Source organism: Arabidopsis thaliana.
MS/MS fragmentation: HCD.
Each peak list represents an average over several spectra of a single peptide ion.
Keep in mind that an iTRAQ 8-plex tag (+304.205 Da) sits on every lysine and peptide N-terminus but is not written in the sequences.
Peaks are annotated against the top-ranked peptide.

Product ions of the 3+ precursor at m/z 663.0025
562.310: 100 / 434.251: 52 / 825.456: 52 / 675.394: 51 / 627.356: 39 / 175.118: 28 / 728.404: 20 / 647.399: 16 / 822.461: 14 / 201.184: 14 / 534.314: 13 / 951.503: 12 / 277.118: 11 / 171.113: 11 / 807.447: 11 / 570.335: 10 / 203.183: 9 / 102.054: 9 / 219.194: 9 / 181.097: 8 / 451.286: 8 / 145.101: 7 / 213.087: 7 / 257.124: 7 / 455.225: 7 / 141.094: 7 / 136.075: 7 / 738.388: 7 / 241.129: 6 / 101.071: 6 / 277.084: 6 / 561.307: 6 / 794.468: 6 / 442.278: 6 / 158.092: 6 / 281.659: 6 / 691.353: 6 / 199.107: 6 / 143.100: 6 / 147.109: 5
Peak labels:
b2: 562.310
b1: 434.251
y9-CH4SO: 825.456
b3: 675.394
y7-CH4SO: 627.356
y1: 175.118
y8-CH4SO: 728.404
a3: 647.399
b4: 822.461
a2: 534.314
b5: 951.503
int(FE): 277.118
int(PT-CO): 171.113
y6-CH4SO: 570.335
imm. E: 102.054
int(PT-H2O): 181.097
int(GGAA): 257.124
int(PTGGAA): 455.225
imm. Q: 101.071
int(EM[+15.9949]): 277.084
a4: 794.468
y4-CH4SO: 442.278
y1-NH3: 158.092
y7: 691.353
int(PT): 199.107
Best candidate: EQIFEM[+15.9949]PTGGAAIM[+15.9949]R (confidence 99%)
Modifications: oxidation on M6 and oxidation on M14
Chemical formula: C78[13C]7H139N22[15N]O27S2
Intensity explained: 82%
Backbone bonds with an ion: 7 of 14